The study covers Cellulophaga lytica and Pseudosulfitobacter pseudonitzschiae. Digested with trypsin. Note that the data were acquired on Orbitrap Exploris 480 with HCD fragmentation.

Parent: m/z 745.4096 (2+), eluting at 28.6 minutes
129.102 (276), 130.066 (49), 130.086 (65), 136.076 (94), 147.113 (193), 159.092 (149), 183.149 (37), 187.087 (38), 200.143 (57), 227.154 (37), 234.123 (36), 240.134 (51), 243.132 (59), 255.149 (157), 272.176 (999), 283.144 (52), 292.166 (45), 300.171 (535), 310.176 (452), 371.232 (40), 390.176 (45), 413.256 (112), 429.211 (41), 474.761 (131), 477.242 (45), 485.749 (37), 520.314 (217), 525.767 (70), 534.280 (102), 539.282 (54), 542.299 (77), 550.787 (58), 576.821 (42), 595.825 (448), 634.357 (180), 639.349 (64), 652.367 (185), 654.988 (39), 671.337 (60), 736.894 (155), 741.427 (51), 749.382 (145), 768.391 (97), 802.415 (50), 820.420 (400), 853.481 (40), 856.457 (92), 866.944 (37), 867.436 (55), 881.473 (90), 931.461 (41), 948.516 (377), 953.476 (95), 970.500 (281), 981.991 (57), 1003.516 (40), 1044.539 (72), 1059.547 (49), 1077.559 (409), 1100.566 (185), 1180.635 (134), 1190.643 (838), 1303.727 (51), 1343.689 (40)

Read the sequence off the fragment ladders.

The precursor at m/z 745.4096, charge 2+, has a neutral mass of 1488.805 Da.

y ions: C-terminus first, starting mass water plus a proton (19.018):
y1 147.113: +128.095 = K
y2 310.176: +163.063 = Y
y4 520.314: +210.138 = possibly L/I + P
y5 634.357: +114.043 = N
y6 749.382: +115.025 = D
y7 820.420: +71.038 = A
y8 948.516: +128.096 = K
y9 1077.559: +129.043 = E
y10 1190.643: +113.084 = L/I
y11 1303.727: +113.084 = L/I
Step from the last y ion to MH+: 186.08 = W

The b-ion series, read from the N-terminus, with a start of 1.007 (one proton):
b2 300.171: +299.164 = possibly L/I + W
b3 413.256: +113.085 = L/I
b4 542.299: +129.043 = E
b6 741.427: +199.128 = possibly A + K
b7 856.457: +115.030 = D
b8 970.500: +114.043 = N
b10 1180.635: +210.135 = possibly L/I + P
b11 1343.689: +163.054 = Y
The last b ion falls 128.11 short of MH+ minus water, which corresponds to K

Reading, N- to C-terminus: WLLEKADN[210.135]YK (unresolved stretches are given as masses). Each L may be isoleucine.

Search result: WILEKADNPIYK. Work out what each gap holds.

210.135 Da is PI, whose residues add up to 210.137.
Total: 1488.798 Da calculated, 1488.805 Da from the precursor.

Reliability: 99%
Annotation: 129.102 (y1-H2O) | 130.086 (y1-NH3) | 136.076 (Y immonium) | 147.113 (y1) | 159.092 (W immonium) | 243.132 (internal LE) | 272.176 (a2) | 292.166 (y2-H2O) | 300.171 (b2) | 310.176 (y2) | 371.232 (internal LEK) | 413.256 (b3) | 429.211 (internal KADN) | 474.761 (y8++) | 477.242 (b8-NH3++) | 485.749 (b8++) | 520.314 (y4) | 525.767 (b9-NH3++) | 534.280 (b9++) | 539.282 (y9++) | 542.299 (b4) | 595.825 (y10++) | 634.357 (y5) | 652.367 (y11++) | 736.894 (p-NH3++) | 741.427 (b6) | 749.382 (y6) | 802.415 (y7-H2O) | 820.420 (y7) | 856.457 (b7) | 948.516 (y8) | 953.476 (b8-NH3) | 970.500 (b8) | 1059.547 (y9-H2O) | 1077.559 (y9) | 1180.635 (b10) | 1190.643 (y10) | 1303.727 (y11) | 1343.689 (b11)